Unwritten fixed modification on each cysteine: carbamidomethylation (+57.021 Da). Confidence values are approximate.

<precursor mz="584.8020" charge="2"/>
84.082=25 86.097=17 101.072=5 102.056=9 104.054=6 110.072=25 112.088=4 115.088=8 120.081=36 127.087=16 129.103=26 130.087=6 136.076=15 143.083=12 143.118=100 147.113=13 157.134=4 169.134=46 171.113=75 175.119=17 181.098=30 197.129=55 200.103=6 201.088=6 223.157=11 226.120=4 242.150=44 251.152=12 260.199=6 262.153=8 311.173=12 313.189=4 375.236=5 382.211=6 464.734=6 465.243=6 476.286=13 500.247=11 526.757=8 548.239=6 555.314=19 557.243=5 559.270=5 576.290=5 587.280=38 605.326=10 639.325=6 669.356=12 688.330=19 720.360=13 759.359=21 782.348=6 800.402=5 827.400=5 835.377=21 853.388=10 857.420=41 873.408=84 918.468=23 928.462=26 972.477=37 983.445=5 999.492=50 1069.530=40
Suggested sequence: VPVNATPES[Formyl]AR (prob. 85%)
Modifications: formylation on S9 | Calculated monoisotopic mass: 1167.5884 Da | Error: +0.9 ppm | Intensity explained: 32% | Bond coverage: 7 of 10 | Measured neutral mass: 1167.589 Da
Interpreted peaks: E immonium 102.056; R-NH3 immonium 112.088; a2 169.134; y1 175.119; b2 197.129; internal PVN 311.173; internal PVNA 382.211; y10-NH3 2+ 526.757; p-NH3 2+ 576.290; y5 587.280; y6 688.330; y7 759.359; y8 873.408; y9 972.477; y10 1069.530

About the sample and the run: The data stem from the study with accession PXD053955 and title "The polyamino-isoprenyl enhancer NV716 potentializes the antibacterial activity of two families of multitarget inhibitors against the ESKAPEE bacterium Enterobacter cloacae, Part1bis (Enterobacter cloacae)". The sample was prepared from Enterobacter cloacae. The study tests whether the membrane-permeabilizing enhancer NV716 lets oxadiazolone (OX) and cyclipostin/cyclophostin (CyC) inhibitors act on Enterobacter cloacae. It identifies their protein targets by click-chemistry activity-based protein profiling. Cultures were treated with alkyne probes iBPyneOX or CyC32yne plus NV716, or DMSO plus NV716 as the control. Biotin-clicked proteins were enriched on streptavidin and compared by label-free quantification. Experimental condition: strain: ATCC 23355; material: cell lysate; extract: streptavidin enrichment of click-labelled proteins. Protein digestion was performed with trypsin. Instrument of acquisition: Q Exactive Plus. Processing: isotope clusters collapsed and converted to charge 1; other peaks left as measured.